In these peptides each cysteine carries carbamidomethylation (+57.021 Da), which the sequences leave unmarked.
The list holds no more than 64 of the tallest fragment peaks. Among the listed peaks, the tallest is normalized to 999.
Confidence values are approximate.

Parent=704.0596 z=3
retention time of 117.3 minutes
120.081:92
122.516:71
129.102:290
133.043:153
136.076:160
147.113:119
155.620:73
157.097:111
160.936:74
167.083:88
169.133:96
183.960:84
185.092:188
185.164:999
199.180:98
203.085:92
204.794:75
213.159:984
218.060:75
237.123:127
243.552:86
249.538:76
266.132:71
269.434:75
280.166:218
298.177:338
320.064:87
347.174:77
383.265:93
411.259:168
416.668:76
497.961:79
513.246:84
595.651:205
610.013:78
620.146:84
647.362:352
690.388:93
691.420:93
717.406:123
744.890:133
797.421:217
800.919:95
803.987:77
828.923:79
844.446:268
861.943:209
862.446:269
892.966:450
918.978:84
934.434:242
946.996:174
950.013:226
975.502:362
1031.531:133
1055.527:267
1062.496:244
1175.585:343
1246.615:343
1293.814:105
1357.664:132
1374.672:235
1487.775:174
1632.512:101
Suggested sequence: LVLPSLLQALQDDNWRTK
Probability: 0.99
Alternative assignments: none close
Chemical formula: C95H156N26O28
Error: -0.6 ppm
Share of listed intensity explained: 48%
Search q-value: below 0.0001
Source protein: EIF-2-alpha kinase activator GCN1 (LOC113504678, A0A7E5WRW0)
Position in protein: 1561-1578
Observed mass: 2109.157 Da
Stretches of unproven order: L1-V2, D12-T17
Fragment annotation: 129.102 = y1-H2O; 147.113 = y1; 185.164 = a2; 213.159 = b2; 280.166 = int LPS-H2O; 298.177 = int LPS; 411.259 = int LPSL; 595.651 = y15(3+); 800.919 = y13(2+); 844.446 = y14(2+); 892.966 = y15(2+); 934.434 = y7; 1062.496 = y8; 1175.585 = y9; 1246.615 = y10; 1374.672 = y11

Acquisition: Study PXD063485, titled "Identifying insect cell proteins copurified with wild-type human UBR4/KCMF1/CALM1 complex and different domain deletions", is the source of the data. The sample originates from Trichoplusia ni. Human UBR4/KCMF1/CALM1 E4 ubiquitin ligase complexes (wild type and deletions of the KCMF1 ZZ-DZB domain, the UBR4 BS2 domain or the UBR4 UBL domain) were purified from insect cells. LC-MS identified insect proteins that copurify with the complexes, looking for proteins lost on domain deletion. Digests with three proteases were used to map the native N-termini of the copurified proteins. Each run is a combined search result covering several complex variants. The sample: strain: High Five cells; material: purified recombinant human UBR4/KCMF1/CALM1 complex with copurified insect proteins; extract: HisTrap affinity and size-exclusion purification. Peptides were generated by digestion with trypsin. Fragmentation: HCD; instrument: Orbitrap Exploris 480.